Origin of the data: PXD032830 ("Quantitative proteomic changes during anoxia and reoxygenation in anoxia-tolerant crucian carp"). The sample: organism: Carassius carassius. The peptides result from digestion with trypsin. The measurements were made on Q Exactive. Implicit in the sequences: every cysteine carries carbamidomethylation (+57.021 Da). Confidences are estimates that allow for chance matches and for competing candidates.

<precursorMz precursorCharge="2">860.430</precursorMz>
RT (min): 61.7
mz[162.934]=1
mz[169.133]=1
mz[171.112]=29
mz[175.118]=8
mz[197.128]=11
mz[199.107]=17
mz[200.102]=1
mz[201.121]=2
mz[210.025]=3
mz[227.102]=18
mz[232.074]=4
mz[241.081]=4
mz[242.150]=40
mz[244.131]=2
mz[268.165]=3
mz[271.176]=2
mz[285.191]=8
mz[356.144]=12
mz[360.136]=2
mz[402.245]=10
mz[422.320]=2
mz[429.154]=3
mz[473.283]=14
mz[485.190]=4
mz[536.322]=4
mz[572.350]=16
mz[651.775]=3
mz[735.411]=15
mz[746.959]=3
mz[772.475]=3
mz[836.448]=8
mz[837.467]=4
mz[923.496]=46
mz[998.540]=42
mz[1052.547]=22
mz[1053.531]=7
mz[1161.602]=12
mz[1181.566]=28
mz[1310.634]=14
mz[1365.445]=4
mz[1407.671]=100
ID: LGAAPEEESTYVAGGLR
Estimated confidence: 0.99
Modifications: none; Formula: C74H118N20O27; Bonds covered: 13 of 16; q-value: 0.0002
Peak annotations:
- 175.118: y1
- 402.245: y4
- 473.283: y5
- 572.350: y6
- 735.411: y7
- 836.448: y8
- 923.496: y9
- 1052.547: y10
- 1181.566: y11
- 1310.634: y12
- 1407.671: y13
- 171.112: b2
- 242.150: b3
- 271.176: y2-NH3
- 199.107: internal PE-CO
- 200.102: internal GAA
- 227.102: internal PE
- 356.144: internal PEE
- 485.190: internal PEEE